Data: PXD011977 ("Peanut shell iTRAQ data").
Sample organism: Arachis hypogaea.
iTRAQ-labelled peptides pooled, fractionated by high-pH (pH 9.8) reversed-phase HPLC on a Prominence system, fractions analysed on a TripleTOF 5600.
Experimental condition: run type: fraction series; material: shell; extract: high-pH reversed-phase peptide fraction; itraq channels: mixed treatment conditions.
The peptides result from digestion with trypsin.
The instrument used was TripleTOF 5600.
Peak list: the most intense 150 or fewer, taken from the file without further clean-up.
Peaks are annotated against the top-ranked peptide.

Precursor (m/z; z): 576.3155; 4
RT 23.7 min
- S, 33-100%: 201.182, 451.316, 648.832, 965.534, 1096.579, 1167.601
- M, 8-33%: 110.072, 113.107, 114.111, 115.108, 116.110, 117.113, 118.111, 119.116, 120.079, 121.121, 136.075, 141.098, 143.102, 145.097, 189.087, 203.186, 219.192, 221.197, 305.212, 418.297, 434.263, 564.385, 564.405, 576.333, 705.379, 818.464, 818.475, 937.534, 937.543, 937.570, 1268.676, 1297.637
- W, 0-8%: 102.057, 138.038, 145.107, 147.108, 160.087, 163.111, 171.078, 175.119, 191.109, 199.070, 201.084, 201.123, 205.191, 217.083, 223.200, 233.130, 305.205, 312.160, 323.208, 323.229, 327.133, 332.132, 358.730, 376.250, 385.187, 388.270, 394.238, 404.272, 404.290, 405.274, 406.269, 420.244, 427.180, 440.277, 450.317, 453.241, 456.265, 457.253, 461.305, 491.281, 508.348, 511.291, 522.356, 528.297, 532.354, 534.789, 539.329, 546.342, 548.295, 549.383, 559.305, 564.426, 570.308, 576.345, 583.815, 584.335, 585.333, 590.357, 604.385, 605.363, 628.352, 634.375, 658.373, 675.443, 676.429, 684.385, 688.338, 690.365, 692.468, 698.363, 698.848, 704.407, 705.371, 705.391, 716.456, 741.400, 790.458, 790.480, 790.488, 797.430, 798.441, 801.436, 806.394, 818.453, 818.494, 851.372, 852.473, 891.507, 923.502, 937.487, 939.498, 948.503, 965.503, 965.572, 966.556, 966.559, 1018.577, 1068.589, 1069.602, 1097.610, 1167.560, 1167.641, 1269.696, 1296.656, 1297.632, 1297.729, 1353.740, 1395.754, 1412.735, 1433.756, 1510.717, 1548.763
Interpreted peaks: y1 at 451.316, y2 at 564.405, y3 at 692.468, b1 at 461.305, b3 at 705.379, b4 at 818.464, b5 at 965.534, b6 at 1096.579, b7 at 1167.601, b8 at 1296.656, b8^2 at 648.832, b9^2 at 698.363, y3-NH3 at 675.443, y11-H2O^2 at 790.458, b2-NH3 at 559.305, b4-NH3 at 801.436, b5-NH3 at 948.503, a5 at 937.543, tag ion at 305.212, tag reporter at 113.107, tag reporter at 114.111, tag reporter at 115.108, tag reporter at 116.110, tag reporter at 117.113, tag reporter at 118.111, tag reporter at 119.116, tag reporter at 121.121
Possible sequences:
* [iTRAQ8plex]-RDELFMAEVNTQLK[iTRAQ8plex] (90%)
PTMs: an iTRAQ 8-plex tag on the N-terminus and an iTRAQ 8-plex tag on K14
Chemical formula: C87[13C]14H168N26[15N]2O30S
Monoisotopic mass: 2301.2612 Da
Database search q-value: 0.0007
Protein: Mitochondrial outer membrane protein porin (Ahy_B10g105436, A0A444X7Z4)
Species: Arachis hypogaea
Observed mass: 2301.233 Da
Residues the ladder does not order: D2-E3, N10-T11